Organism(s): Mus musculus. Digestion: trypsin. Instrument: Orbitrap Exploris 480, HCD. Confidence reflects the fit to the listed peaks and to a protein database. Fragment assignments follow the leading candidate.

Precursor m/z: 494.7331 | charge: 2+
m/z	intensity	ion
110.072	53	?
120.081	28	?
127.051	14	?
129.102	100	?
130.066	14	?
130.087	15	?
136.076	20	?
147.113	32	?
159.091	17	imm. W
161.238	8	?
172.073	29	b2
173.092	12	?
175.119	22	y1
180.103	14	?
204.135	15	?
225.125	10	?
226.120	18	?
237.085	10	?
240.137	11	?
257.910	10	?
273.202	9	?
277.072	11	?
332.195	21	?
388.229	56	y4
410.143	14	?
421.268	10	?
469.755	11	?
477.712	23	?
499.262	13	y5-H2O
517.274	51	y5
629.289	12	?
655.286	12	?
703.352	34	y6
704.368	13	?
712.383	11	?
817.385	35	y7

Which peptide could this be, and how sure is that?
GNNWEGGVR (confidence 0.99)